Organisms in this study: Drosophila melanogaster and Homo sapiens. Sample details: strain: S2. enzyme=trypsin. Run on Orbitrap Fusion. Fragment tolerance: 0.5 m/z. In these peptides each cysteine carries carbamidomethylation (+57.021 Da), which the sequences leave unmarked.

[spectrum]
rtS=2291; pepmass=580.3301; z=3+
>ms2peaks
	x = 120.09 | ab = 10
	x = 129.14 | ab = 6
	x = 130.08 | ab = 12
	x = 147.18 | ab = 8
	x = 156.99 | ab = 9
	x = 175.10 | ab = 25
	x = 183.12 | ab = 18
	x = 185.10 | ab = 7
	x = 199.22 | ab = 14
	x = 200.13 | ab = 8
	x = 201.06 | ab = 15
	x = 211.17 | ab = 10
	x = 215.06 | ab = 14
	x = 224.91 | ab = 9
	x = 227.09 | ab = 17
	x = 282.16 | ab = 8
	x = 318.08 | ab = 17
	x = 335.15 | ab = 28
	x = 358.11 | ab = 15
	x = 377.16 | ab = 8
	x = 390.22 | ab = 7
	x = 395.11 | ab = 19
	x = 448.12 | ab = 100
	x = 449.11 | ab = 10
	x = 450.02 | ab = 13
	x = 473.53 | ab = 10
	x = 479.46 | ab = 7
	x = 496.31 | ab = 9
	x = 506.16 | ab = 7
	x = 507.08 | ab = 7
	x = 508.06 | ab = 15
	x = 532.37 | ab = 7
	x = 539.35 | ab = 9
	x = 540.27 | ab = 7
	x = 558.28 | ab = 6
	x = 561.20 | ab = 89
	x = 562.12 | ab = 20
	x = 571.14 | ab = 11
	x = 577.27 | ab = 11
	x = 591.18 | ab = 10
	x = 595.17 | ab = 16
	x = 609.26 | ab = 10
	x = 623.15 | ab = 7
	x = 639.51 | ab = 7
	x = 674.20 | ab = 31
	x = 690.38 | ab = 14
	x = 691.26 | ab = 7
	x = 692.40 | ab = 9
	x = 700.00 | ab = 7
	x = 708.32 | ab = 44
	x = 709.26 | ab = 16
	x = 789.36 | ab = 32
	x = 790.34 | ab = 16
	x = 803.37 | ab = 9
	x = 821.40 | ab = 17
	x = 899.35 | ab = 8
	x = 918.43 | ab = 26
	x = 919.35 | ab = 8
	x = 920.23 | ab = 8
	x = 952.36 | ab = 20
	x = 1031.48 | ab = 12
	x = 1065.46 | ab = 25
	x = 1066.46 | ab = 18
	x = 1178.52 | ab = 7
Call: IPPSITVLEDLIICR
Reliability: confident, 99%
Alternative assignments: none in contention
Precursor mass error: -0.8 ppm; Bond coverage: 11 of 14; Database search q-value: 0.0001; Observed mass: 1737.968 Da; Residues the ladder does not order: I1-P2, P3-S4, I5-T6
Ion assignments: y1-H2O+ = 156.99 | y1+ = 175.10 | a2+ = 183.12 | b2+ = 211.17 | y2+ = 335.15 | b4-H2O+ = 377.16 | b4+ = 395.11 | y3+ = 448.12 | y3+ isotope = 449.11 | y8-H2O++ = 507.08 | y4+ = 561.20 | y4+ isotope = 562.12 | b6-H2O+ = 591.18 | b6+ = 609.26 | y5+ = 674.20 | b7+ = 708.32 | b7+ isotope = 709.26 | y6+ = 789.36 | y6+ isotope = 790.34 | b8-H2O+ = 803.37 | b8+ = 821.40 | y7+ = 918.43 | y7+ isotope = 919.35 | y8+ = 1031.48 | b10+ = 1065.46 | b10+ isotope = 1066.46 | b11+ = 1178.52